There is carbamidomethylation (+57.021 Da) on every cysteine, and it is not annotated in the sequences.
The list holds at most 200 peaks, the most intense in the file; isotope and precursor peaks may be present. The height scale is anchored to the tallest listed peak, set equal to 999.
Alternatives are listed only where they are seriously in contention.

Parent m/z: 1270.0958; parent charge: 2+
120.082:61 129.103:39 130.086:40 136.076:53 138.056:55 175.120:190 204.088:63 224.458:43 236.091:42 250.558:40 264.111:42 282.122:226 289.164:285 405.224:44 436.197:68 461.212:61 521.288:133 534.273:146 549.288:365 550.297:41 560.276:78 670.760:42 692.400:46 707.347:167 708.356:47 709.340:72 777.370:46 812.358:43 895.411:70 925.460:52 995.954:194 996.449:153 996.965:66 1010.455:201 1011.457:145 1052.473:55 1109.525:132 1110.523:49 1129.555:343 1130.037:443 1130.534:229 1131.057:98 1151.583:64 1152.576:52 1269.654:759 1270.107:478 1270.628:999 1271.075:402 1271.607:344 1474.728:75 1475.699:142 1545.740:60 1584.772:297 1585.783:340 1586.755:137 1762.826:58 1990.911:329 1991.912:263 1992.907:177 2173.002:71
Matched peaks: y1 +R at 175.120, y3 +VM at 405.224, y4 +E at 534.273, y6 +YD at 812.358, y7 +L at 925.460, y12 at 1474.728, y13 +A at 1545.740, y15 +GC at 1762.826, y17 +PM at 1990.911, y17 2+ at 995.954, y20 2+ +PGL at 1129.555, b3 +SGH at 282.122, b5 +PG at 436.197, b6 +L at 549.288, b8 +PM at 777.370, b3-H2O at 264.111, a6 at 521.288, imm Y at 136.076, y17 2+ isotope at 996.449, y17 isotope at 1991.912, y17 2nd isotope at 1992.907
Hits:
1. SGHPGLPMGCAPMAHILYDEVMR | 99%
Modified residues: only the fixed ones
Formula: C109H171N31O31S4
Mass error: +5.1 ppm
Explained intensity: 31%
Bond coverage: 11 of 22
Order taken from the database: S1-H3, P4-G5, P7-M8, G9-C10, P12-I16, Y18-D19, V21-M22

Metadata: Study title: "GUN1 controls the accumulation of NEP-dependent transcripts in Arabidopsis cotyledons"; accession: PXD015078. Organism: Arabidopsis thaliana. The digesting enzyme was trypsin. The mass spectrometer was Q Exactive.